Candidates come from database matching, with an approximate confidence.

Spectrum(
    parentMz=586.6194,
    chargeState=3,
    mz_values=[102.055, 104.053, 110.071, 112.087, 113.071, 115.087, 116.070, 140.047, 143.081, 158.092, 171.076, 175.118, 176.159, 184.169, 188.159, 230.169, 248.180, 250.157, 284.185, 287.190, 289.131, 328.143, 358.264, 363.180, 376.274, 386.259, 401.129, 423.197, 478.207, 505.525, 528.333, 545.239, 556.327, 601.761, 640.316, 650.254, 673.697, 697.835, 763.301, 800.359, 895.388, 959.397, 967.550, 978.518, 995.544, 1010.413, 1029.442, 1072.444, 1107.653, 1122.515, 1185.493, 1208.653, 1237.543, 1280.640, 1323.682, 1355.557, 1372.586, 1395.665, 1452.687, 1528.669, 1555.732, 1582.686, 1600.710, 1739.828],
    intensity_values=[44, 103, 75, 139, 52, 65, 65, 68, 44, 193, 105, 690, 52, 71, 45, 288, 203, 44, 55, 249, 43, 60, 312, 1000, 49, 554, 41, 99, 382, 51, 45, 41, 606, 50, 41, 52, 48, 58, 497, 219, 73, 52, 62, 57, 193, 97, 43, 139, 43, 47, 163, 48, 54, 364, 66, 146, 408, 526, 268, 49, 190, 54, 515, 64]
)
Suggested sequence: (tmt)-GVP(ox)GP(ox)P(ox)GRP(ox)GDDGMR
Confidence in the match: leaning
Next best: none close
Precursor neutral mass: 1756.836 Da
Fragment annotation:
y3 363.180
y1 175.118
b4 556.327
b2 386.259
b12 1395.665
y7 763.301
y13 1372.586
y4 478.207
b11 1280.640
a2 358.264
whole tag 230.169
b13 1452.687
b1 287.190
y1-NH3 158.092
b8 995.544
y11-NH3 1185.493
y13-NH3 1355.557
immonium R-NH3 112.087
y10-NH3 1072.444
P(ox)G internal 171.076
immonium M 104.053
a8 967.550
b8-NH3 978.518
y6 650.254
y9-NH3 959.397
y11++ 601.761
a4 528.333
P(ox)G-CO internal 143.081
y2-NH3 289.131
P(ox)GDD internal 401.129
y10++ 545.239

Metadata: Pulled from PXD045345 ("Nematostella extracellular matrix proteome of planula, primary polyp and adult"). Sample from Nematostella vectensis. Sample conditions: material: decellularized mesoglea (extracellular matrix). The enzyme used for digestion was trypsin. The instrument was Q Exactive.